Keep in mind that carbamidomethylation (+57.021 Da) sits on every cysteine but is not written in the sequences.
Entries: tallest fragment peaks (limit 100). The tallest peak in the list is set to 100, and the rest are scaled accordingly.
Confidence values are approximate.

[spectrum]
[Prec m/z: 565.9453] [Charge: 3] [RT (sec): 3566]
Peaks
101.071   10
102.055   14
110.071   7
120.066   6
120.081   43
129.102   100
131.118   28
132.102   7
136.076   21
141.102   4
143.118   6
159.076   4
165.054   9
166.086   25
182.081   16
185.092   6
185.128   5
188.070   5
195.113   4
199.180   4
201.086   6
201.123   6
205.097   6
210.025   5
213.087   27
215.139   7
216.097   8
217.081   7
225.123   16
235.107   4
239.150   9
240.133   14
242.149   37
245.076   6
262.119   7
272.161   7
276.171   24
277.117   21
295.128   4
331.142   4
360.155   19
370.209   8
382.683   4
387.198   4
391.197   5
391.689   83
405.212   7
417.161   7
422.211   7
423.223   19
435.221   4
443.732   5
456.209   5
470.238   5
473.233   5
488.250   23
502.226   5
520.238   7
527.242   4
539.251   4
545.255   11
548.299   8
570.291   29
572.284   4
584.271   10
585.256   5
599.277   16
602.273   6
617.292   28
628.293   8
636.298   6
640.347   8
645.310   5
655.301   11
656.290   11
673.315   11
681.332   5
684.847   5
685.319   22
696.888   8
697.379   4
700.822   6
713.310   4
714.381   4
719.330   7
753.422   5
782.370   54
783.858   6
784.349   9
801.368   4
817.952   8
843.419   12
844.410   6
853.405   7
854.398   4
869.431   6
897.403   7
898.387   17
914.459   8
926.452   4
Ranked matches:
* IQQKTDEAPDFKEF - 99%
Calculated mass: 1694.8152 Da | Mass error: -0.6 ppm | Share of listed intensity explained: 46% | Backbone bonds with an ion: 10 of 13 | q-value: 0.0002 | Order not shown by the fragments: I1-Q2, K4-D6
Peak annotations: 166.086 [y1] | 295.128 [y2] | 423.223 [y3] | 570.291 [y4] | 685.319 [y5] | 782.370 [y6] | 391.689 [y6++] | 853.405 [y7] | 242.149 [b2] | 370.209 [b3] | 714.381 [b6] | 843.419 [b7] | 422.211 [b7++] | 914.459 [b8] | 277.117 [y2-H2O] | 405.212 [y3-H2O] | 382.683 [y6-H2O++] | 655.301 [y11-NH3++] | 719.330 [y12-NH3++] | 225.123 [b2-NH3] | 360.155 [PDF internal] | 391.197 [DFK internal] | 417.161 [TDEA internal] | 473.233 [QKTD internal] | 488.250 [PDFK internal] | 520.238 [DFKE internal] | 617.292 [PDFKE internal] | 101.071 [Q immonium] | 102.055 [E immonium] | 120.081 [F immonium]

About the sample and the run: Material from Homo sapiens was analysed. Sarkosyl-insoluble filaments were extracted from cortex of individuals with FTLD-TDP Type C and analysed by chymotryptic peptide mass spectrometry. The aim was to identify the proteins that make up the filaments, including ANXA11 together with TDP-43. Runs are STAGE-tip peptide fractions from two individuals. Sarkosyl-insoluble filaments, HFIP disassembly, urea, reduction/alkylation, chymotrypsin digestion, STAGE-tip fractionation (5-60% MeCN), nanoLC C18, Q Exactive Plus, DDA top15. The sample: material: prefrontal cortex, sarkosyl-insoluble filament extract; clinical group: FTLD-TDP type C; extract: sarkosyl-insoluble, chymotrypsin digest; fraction: 1. Proteins were subjected to digestion with chymotrypsin. Fragment spectra were generated by HCD and measured on Q Exactive Plus.